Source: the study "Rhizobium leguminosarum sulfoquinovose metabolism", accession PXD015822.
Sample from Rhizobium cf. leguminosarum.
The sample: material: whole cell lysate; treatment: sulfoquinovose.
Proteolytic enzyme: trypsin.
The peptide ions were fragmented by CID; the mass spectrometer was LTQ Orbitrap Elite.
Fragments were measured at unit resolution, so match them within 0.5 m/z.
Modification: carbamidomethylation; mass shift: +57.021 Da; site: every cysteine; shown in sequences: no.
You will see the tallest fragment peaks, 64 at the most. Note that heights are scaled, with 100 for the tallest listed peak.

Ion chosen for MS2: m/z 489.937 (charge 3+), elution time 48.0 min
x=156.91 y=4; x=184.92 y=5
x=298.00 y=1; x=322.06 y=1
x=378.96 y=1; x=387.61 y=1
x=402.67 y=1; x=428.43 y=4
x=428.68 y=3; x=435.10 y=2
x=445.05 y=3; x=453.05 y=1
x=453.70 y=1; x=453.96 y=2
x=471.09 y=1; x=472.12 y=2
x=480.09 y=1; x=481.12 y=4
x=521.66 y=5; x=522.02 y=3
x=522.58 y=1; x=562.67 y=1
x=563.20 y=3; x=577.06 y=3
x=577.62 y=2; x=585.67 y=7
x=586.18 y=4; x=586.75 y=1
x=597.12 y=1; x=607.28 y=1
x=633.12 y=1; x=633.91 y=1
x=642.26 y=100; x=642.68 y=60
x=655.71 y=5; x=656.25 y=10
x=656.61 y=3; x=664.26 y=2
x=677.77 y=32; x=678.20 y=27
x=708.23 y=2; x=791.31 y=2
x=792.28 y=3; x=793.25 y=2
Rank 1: LALQHIQGDITMK (99%)
Formula: C64H110N18O19S
Intensity explained: 52%
Bond coverage: 7 of 12
Observed mass: 1466.789 Da
Order not shown by the fragments: G8-K13
Fragment ions:
642.26 y11++
677.77 y12++
585.67 y10++
521.66 y9++
184.92 b2+
156.91 a2+
428.68 y11+++
792.28 y7+
563.20 b5+
664.26 y6+
793.25 y7+ isotope